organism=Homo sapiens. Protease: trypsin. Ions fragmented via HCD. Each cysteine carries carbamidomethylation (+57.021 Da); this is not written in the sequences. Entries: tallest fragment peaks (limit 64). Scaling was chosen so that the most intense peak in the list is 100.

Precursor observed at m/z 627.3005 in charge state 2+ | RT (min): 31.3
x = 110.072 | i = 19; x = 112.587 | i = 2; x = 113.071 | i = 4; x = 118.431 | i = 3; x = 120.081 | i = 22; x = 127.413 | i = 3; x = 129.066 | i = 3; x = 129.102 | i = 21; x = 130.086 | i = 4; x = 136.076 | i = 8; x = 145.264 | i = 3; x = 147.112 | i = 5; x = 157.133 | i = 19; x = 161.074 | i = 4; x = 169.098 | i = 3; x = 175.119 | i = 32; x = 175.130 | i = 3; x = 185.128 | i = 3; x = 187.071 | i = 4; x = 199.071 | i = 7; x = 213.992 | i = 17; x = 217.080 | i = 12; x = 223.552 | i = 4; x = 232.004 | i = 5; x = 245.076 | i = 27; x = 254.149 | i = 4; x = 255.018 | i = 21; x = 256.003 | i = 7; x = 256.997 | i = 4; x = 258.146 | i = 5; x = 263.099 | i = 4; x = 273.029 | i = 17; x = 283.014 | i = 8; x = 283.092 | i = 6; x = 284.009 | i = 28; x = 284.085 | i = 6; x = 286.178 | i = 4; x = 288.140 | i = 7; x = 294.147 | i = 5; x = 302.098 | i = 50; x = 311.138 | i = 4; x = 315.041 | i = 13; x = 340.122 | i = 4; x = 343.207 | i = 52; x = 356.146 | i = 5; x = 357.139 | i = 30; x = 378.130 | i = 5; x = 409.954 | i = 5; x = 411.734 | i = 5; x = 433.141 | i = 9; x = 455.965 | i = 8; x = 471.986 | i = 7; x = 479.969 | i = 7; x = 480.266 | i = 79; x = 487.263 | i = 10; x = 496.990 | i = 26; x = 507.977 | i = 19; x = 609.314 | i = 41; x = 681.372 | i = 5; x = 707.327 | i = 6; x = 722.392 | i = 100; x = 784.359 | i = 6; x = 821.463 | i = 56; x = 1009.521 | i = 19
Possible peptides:
#1 N[Deamidated]EGMVLEHPAR	secure
PTMs: deamidation on N1; Molecular formula: C52H84N16O18S; Monoisotopic mass: 1252.5870 Da; Precursor mass error: -0.5 ppm; Share of listed intensity explained: 55%; Backbone bonds with an ion: 8 of 10; Protein: Caspase recruitment domain-containing protein 8 (CARD8, Q9Y2G2); Protein positions: 273-283; Organism: Homo sapiens
Fragment annotation: Imm-H = 110.07, internal PA = 169.10, y1 = 175.12, internal EG = 187.07, a2 = 217.08, b2 = 245.08, b3-H2O = 284.09, b3 = 302.10, y3 = 343.21, b4 = 433.14, y4 = 480.27, y5 = 609.31, y6 = 722.39, y7 = 821.46, y9 = 1009.52